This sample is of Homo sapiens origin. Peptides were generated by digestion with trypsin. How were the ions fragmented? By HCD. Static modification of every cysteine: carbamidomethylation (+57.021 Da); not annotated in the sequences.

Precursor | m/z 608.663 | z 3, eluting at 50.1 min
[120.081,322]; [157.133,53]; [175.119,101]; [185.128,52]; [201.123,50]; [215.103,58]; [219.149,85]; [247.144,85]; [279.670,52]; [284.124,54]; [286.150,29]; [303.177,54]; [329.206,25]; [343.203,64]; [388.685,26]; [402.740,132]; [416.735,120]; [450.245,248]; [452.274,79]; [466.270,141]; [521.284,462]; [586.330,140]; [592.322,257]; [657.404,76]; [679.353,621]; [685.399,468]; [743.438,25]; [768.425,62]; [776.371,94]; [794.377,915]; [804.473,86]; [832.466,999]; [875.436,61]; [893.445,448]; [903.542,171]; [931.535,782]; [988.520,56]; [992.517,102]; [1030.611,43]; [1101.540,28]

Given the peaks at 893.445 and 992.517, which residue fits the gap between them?
The distance between the peaks is 99.072, which fits the residue mass of valine (V), 99.068.

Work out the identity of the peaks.
ion	m/z
y1+ +R	175.119
y2+ +Q	303.177
y3+ +F	450.245
y4+ +A	521.284
y5+ +A	592.322
y6+ +S	679.353
y7+ +D	794.377
y8+ +V	893.445
y9+ +V	992.517
b6+	586.330
b7+ +V	685.399
b7++	343.203
b8+ +F	832.466
b8++	416.735
b9+ +V	931.535
b9++	466.270
b10+ +V	1030.611
y2-NH3+	286.150
y7-H2O+	776.371
y7-H2O++	388.685
y8-H2O+	875.436
a7+	657.404
a8+	804.473
a9+	903.542
AI-CO internal	157.133
AI internal	185.128
VD internal	215.103
VF-CO internal	219.149
VF internal	247.144
immonium F	120.081

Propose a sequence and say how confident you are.
1. SSARAIVFVVDSAAFQR (almost certain)